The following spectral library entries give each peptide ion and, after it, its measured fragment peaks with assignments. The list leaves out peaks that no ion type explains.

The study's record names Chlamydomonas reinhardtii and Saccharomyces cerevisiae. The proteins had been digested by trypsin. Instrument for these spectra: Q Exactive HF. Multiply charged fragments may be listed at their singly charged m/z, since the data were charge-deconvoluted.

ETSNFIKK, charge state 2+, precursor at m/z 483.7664
    mz 74.061 y 28 annotation Imm-T
    mz 84.045 y 21 annotation Imm-E-H2O
    mz 84.081 y 47 annotation Imm-K-NH3
    mz 86.097 y 17 annotation Imm-L/I
    mz 101.108 y 5 annotation Imm-K
    mz 102.055 y 28 annotation a1
    mz 120.081 y 18 annotation Imm-F
    mz 129.102 y 100 annotation y1-H2O
    mz 130.086 y 46 annotation y1-NH3
    mz 147.113 y 81 annotation y1
    mz 203.103 y 28 annotation a2
    mz 213.087 y 33 annotation b2-H2O
    mz 231.098 y 11 annotation b2
    mz 257.197 y 18 annotation y2-H2O
    mz 275.208 y 75 annotation y2
    mz 300.120 y 5 annotation b3-H2O
    mz 349.151 y 36 annotation SNF internal
    mz 388.293 y 24 annotation y3
    mz 414.160 y 36 annotation b4-H2O
    mz 462.233 y 6 annotation SNFI internal
    mz 535.360 y 33 annotation y4
    mz 561.230 y 51 annotation b5-H2O
    mz 632.380 y 9 annotation y5-NH3
    mz 649.406 y 19 annotation y5
    mz 719.412 y 15 annotation y6-NH3
    mz 736.436 y 64 annotation y6
    mz 837.480 y 5 annotation y7
Probability: 99%

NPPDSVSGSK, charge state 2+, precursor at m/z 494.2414
    mz 70.066 y 90 annotation Imm-P
    mz 72.082 y 74 annotation Imm-V
    mz 84.081 y 56 annotation Imm-K-NH3
    mz 87.056 y 30 annotation a1
    mz 129.102 y 100 annotation y1-H2O
    mz 130.086 y 17 annotation y1-NH3
    mz 147.113 y 48 annotation y1
    mz 184.108 y 47 annotation a2
    mz 212.103 y 16 annotation b2
    mz 378.199 y 21 annotation y4
    mz 564.297 y 16 annotation y6
    mz 679.322 y 31 annotation y7
    mz 776.381 y 95 annotation y8
    mz 873.430 y 73 annotation y9
Probability: 99%